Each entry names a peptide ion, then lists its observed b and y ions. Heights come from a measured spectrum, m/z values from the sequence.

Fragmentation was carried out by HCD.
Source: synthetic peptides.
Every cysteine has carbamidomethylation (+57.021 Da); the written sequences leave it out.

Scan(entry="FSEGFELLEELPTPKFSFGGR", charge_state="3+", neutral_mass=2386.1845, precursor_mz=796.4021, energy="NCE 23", masses=[789.420, 910.483, 1012.528, 845.962, 732.878, 1077.049, 984.017, 235.108, 547.293, 1120.565, 923.451, 603.835, 668.356, 568.240, 1093.579, 810.367, 697.283, 175.119, 421.172, 364.150], heights=[100, 95, 85, 77, 66, 52, 39, 35, 34, 28, 27, 23, 20, 16, 14, 12, 12, 11, 10, 9], annotation=["y14^2+", "y16^2+", "y18^2+", "y15^2+", "y13^2+", "y19^2+", "y17^2+", "b2", "y10^2+", "y20^2+", "b8", "y11^2+", "y12^2+", "b5", "y10", "b7", "b6", "y1", "b4", "b3"])

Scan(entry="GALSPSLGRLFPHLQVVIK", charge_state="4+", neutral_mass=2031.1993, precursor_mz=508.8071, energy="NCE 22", masses=[597.693, 568.682, 635.388, 129.066, 852.520, 242.150, 329.182, 629.372, 803.993, 467.298, 703.935, 591.677, 536.331, 147.113, 760.477, 699.476, 933.588, 586.392, 896.036, 260.197, 469.626, 507.321], heights=[100, 87, 68, 6, 6, 6, 5, 4, 2, 1, 1, 1, 1, 1, 1, 1, 1, 1, 1, 1, 1, 1], annotation=["y16^3+", "y15^3+", "y17^3+", "b2", "y15^2+", "b3", "b4", "b18^3+", "y14^2+", "y8^2+", "y12^2+", "b17^3+", "y14^3+", "y1", "y13^2+", "y6", "y8", "y5", "y16^2+", "y2", "y12^3+", "y13^3+"])

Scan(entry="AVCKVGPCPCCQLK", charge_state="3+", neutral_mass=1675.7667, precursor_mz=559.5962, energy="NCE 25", masses=[753.838, 805.370, 171.113, 673.823, 403.188, 1119.474, 708.317, 436.710, 803.372, 531.730, 560.241, 331.143, 1218.543, 609.775, 615.328, 872.412, 548.286, 558.307, 147.113, 1062.453, 965.400, 260.197, 459.238, 356.694, 765.838, 388.255, 483.204, 565.251, 712.381], heights=[100, 24, 17, 10, 9, 4, 4, 3, 3, 3, 3, 3, 2, 2, 2, 2, 2, 1, 1, 1, 1, 1, 1, 1, 1, 1, 1, 1, 1], annotation=["y12^2+", "y6", "b2", "y11^2+", "y6^2+", "y9", "y5", "b8^2+", "y13^2+", "y8^2+", "y9^2+", "b3", "y10", "y10^2+", "b6", "b8", "y4", "b5", "y1", "y8", "y7", "y2", "b4", "b7^2+", "b13^2+", "y3", "y7^2+", "b10^2+", "b7"])

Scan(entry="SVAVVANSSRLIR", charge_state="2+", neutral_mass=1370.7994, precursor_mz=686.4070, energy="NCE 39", masses=[258.145, 187.108, 175.119, 357.213, 593.357, 916.532, 1015.601, 557.838, 508.304, 401.287, 288.203, 1185.706, 458.770, 971.527, 845.495, 1197.695, 456.282, 642.891, 1114.669, 1084.611, 731.452, 366.230, 423.251, 644.420, 728.394, 557.388, 527.319], heights=[100, 70, 41, 25, 16, 11, 10, 7, 6, 6, 5, 4, 4, 4, 4, 3, 3, 3, 3, 3, 2, 2, 2, 2, 1, 1, 1], annotation=["b3", "b2", "y1", "b4", "y11^2+", "y8", "y9", "y10^2+", "y9^2+", "y3", "y2", "y11", "y8^2+", "b10", "y7", "b12", "b5", "y12^2+", "y10", "b11", "y6", "y6^2+", "y7^2+", "y5", "b8", "y4", "b6"])

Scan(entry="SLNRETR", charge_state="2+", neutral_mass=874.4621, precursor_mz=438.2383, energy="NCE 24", masses=[276.167, 600.310, 175.119, 701.358, 201.123, 471.267, 405.209, 338.180], heights=[100, 83, 22, 15, 13, 6, 5, 3], annotation=["y2", "b5", "y1", "b6", "b2", "b4", "y3", "y5^2+"])

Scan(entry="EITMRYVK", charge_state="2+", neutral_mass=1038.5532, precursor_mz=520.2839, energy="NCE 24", masses=[147.113, 797.434, 893.455, 399.221, 243.134, 455.763, 696.386, 794.387, 565.346, 246.181, 409.245, 397.697, 631.323, 344.182, 447.231], heights=[100, 93, 63, 30, 27, 24, 15, 12, 8, 7, 6, 6, 5, 4, 4], annotation=["y1", "y6", "b7", "y6^2+", "b2", "y7^2+", "y5", "b6", "y4", "y2", "y3", "b6^2+", "b5", "b3", "b7^2+"])

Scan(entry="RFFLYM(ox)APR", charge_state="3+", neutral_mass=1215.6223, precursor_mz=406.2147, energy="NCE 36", masses=[451.245, 564.329, 343.209, 272.172, 175.119, 490.244, 304.177, 727.393, 653.308, 136.589, 327.157, 364.200, 172.108], heights=[100, 92, 63, 44, 43, 41, 36, 24, 9, 4, 1, 1, 1], annotation=["b3", "b4", "y3", "y2", "y1", "y4", "b2", "b5", "y5", "y2^2+", "y5^2+", "b5^2+", "y3^2+"])

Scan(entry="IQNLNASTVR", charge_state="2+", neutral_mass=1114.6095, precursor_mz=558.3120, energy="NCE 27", masses=[874.474, 242.150, 647.347, 760.431, 356.193, 533.304, 462.267, 501.770, 175.119, 469.277, 375.235, 1002.533, 274.187, 654.357, 583.320, 380.719, 437.741], heights=[100, 45, 38, 19, 18, 15, 14, 12, 5, 5, 4, 4, 2, 1, 1, 1, 1], annotation=["y8", "b2", "y6", "y7", "b3", "y5", "y4", "y9^2+", "y1", "b4", "y3", "y9", "y2", "b6", "b5", "y7^2+", "y8^2+"])

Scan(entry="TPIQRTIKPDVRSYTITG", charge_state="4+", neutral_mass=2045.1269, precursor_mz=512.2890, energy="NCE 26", masses=[624.023, 586.328, 177.087, 878.989, 657.706, 575.833, 469.793, 440.250, 935.531, 552.646, 498.291, 810.483, 199.108, 1150.658, 828.465, 938.578, 405.745], heights=[100, 97, 48, 41, 23, 12, 9, 7, 6, 5, 5, 3, 3, 2, 2, 2, 1], annotation=["b16^3+", "b15^3+", "y2", "b15^2+", "b17^3+", "b10^2+", "b8^2+", "b4", "b16^2+", "b14^3+", "b13^3+", "b7", "b2", "b10", "b14^2+", "b8", "b7^2+"])

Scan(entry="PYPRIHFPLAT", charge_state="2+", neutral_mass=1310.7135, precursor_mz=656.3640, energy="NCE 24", masses=[596.835, 561.316, 911.489, 401.239, 456.248, 1051.605, 504.774, 526.306, 764.420, 261.123, 548.308, 607.838, 627.361, 191.103, 382.714, 685.367, 514.277, 120.066, 1121.625, 1214.668, 798.451, 304.187, 954.552], heights=[100, 71, 53, 49, 25, 25, 25, 23, 21, 19, 17, 6, 4, 2, 2, 2, 2, 1, 1, 1, 1, 1, 1], annotation=["b10^2+", "b9^2+", "b7", "y4", "b7^2+", "y9", "b8^2+", "y9^2+", "b6", "b2", "y5", "y10^2+", "b5", "y2", "b6^2+", "y6", "b4", "y1", "b9", "y10", "y7", "y3", "y8"])

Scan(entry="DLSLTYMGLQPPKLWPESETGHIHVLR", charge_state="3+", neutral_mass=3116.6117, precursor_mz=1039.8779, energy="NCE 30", masses=[998.542, 1374.712, 1147.624, 1148.617, 1294.676, 687.860, 175.119, 1213.144, 1345.200, 932.542, 229.118, 530.282, 524.330, 780.900, 950.015, 316.150], heights=[100, 35, 30, 23, 18, 18, 15, 15, 13, 7, 7, 6, 6, 5, 5, 4], annotation=["y17^2+", "y12", "y20^2+", "y10", "y22^2+", "y12^2+", "y1", "y21^2+", "y23^2+", "y8", "b2", "b5", "y4", "y13^2+", "y16^2+", "b3"])

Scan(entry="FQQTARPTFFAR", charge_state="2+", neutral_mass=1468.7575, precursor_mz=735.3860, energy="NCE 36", masses=[175.119, 738.393, 276.134, 732.379, 1295.653, 483.269, 1224.616, 404.193], heights=[100, 67, 60, 20, 16, 11, 10, 9], annotation=["y1", "y6", "b2", "b6", "b11", "y8^2+", "b10", "b3"])

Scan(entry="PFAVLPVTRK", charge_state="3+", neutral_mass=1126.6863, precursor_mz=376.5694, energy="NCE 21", masses=[600.383, 300.695, 415.234, 528.318, 404.262, 503.330, 515.824, 442.290, 316.166, 245.128, 357.237, 713.467, 406.771, 303.214, 625.371, 812.535, 202.634, 147.113, 491.298, 883.572], heights=[100, 88, 73, 48, 44, 34, 27, 25, 24, 10, 9, 7, 4, 2, 2, 2, 2, 1, 1, 1], annotation=["y5", "y5^2+", "b4", "b5", "y3", "y4", "y9^2+", "y8^2+", "b3", "b2", "y6^2+", "y6", "y7^2+", "y2", "b6", "y7", "y3^2+", "y1", "b9^2+", "y8"])